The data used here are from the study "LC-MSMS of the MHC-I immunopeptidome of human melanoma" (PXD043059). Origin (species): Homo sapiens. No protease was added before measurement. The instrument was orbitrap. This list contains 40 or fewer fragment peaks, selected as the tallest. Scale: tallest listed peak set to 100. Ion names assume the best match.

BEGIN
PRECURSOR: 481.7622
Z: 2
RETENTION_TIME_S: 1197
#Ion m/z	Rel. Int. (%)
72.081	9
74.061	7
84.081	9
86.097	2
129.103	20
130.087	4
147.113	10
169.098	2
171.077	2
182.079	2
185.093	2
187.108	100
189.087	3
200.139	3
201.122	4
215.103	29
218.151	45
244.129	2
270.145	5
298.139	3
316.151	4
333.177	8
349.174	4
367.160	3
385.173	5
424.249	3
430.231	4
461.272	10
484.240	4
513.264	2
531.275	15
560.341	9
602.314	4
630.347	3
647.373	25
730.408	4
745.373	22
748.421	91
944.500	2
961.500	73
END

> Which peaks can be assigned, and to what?
y(1) (147.113); y(2) (218.151); y(3) (333.177); y(4) (461.272); y(5) (560.341); y(6) (647.373); y(7) (748.421); y(8)^2 (424.249); b(2) (215.103); b(3) (316.151); b(6) (630.347); b(7) (745.373); y(1)-18 (129.103); y(1)-17 (130.087); y(2)-18 (200.139); y(2)-17 (201.122); y(7)-18 (730.408); b(3)-18 (298.139); b(4)-18 (385.173); b(5)-18 (484.240); a(2) (187.108); TS-18 internal (171.077); TS internal (189.087); KD internal (244.129); SVKD internal (430.231); imm(V) (72.081); imm(T) (74.061); imm(K-17) (84.081)

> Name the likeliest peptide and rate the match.
1. DVTSVKDAK, 0.99

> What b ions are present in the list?
b2, b3, b6 and b7.

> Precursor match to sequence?
The theoretical value, m/z 481.7613, yields a relative error of +1.9 ppm.

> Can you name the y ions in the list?
y1, y2, y3, y4, y5, y6, y7 and y8.